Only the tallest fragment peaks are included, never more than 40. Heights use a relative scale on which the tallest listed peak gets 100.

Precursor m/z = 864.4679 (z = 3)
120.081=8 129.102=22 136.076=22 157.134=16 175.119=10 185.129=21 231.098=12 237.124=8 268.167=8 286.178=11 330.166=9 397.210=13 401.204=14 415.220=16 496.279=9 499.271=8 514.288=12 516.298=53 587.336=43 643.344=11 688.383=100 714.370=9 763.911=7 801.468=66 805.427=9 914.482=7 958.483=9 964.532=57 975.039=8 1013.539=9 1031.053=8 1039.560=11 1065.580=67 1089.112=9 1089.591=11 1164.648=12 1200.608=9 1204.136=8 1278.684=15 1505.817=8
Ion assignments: 175.119 [y1]; 516.298 [y4]; 587.336 [y5]; 688.383 [y6]; 801.468 [y7]; 964.532 [y8]; 1065.580 [y9]; 1164.648 [y10]; 1278.684 [y11]; 1505.817 [y13]; 975.039 [y17^2]; 1039.560 [y18^2]; 1204.136 [y21^2]; 185.129 [b2]; 286.178 [b3]; 415.220 [b4]; 514.288 [b5]; 958.483 [b9]; 1200.608 [b11]; 714.370 [b13^2]; 763.911 [b14^2]; 499.271 [y4-NH3]; 268.167 [b3-H2O]; 397.210 [b4-H2O]; 496.279 [b5-H2O]; 805.427 [b15-H2O^2]; 157.134 [a2]; 231.098 [TE internal]; 330.166 [TEV internal]; 401.204 [ATEV internal]; 136.076 [imm. Y]
Potential peptides: {"IATEVESEVKNLNVTYLTAPMIR": 0.99}
Modifications: none | Formula: C114H191N29O37S | Explained intensity: 88% | Protein match: Anaerobic Ribonucleoside-triphosphate reductase (nrdD, Q6M0P2) | Protein positions: 127-149 | Observed mass: 2590.382 Da

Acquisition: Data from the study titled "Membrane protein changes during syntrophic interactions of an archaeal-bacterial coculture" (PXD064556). Organisms in this study: Nitratidesulfovibrio vulgaris str. Hildenborough and Methanococcus maripaludis S2. The sample: treatment: monoculture; material: whole cells; medium: CCMA medium, anaerobic, 37 °C; time: stationary phase. Digest: trypsin. Instrument: Orbitrap Exploris 480; fragmentation: HCD.